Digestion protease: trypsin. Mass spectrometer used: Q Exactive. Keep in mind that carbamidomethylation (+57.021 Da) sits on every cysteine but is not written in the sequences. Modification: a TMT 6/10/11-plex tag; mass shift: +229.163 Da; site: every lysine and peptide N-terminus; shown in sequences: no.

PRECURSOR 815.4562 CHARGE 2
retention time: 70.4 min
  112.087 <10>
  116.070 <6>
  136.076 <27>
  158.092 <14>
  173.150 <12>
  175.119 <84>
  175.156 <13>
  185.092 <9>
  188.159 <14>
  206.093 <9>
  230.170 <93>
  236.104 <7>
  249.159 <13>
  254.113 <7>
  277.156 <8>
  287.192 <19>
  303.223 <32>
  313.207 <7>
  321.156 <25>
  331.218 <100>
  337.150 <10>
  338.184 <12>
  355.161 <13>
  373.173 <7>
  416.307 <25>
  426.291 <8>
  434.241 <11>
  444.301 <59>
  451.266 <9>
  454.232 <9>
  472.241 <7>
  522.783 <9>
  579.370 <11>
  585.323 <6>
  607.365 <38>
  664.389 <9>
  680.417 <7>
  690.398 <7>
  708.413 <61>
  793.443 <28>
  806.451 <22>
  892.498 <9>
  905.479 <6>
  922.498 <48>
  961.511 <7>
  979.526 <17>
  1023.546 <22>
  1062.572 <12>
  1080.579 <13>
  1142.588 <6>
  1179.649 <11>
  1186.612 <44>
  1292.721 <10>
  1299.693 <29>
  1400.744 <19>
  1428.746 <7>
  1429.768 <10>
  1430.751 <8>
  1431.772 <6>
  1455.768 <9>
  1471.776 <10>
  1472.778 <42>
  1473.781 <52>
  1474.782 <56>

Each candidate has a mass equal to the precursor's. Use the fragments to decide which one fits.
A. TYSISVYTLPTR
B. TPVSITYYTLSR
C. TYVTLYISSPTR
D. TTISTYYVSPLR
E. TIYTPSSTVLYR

E (TIYTPSSTVLYR).

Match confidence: confident, 99%
Assigned peaks:
ion	m/z
b1	331.218
whole tag	230.170
y1	175.119
b4	708.413
b2	444.301
y8	922.498
y10	1186.612
b3	607.365
a1	303.223
y11	1299.693
immonium Y	136.076
y2-NH3	321.156
a2	416.307
y9	1023.546
precursor-H2O 2+	806.451
b7	979.526
y1-NH3	158.092
b8	1080.579
internal-IY-CO	249.159
b8-H2O	1062.572
y2	338.184
b9	1179.649
a3	579.370
y3-NH3	434.241
immonium R-NH3	112.087
b10	1292.721
b6	892.498
y3	451.266
internal-PS	185.092
b2-H2O	426.291
internal-IY	277.156
a4	680.417
internal-TPSS	373.173
internal-PSSTV	472.241
b4-H2O	690.398
b7-H2O	961.511
internal-PSSTVL	585.323
y8-NH3	905.479